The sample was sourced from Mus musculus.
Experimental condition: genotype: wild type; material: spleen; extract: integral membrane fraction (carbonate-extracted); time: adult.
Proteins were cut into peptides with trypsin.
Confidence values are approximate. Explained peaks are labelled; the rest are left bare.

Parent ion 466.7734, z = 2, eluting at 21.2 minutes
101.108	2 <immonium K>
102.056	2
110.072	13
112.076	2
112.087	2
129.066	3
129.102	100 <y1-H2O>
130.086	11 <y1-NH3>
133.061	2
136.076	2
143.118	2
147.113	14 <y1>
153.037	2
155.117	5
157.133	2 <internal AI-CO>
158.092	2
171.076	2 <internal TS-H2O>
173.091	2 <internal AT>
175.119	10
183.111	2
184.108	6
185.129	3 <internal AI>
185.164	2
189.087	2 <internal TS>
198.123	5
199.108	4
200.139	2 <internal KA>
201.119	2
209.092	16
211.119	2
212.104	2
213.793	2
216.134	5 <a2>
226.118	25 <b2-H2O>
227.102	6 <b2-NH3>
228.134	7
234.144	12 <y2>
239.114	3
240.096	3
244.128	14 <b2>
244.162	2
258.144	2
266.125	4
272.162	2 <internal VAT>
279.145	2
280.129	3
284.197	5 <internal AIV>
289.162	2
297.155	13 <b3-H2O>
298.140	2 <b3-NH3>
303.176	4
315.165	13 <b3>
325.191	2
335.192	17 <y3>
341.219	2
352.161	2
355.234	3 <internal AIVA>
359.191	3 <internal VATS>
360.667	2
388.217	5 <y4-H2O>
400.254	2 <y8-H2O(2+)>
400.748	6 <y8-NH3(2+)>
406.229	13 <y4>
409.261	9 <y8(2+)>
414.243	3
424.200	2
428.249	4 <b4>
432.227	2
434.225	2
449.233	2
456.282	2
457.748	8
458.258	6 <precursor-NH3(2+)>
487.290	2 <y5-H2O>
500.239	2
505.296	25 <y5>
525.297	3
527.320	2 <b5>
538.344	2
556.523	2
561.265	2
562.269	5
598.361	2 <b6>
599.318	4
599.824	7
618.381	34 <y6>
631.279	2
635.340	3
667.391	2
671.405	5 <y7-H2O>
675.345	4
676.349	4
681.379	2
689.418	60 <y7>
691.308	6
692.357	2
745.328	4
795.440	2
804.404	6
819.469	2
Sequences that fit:
  DKAIVATSK (almost certain)
PTMs: none
Precursor error: -1.7 ppm
Explained intensity: 67%
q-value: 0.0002
Protein match: Platelet endothelial cell adhesion molecule (Pecam1, Q08481)
Residues: 264-272
Species: Mus musculus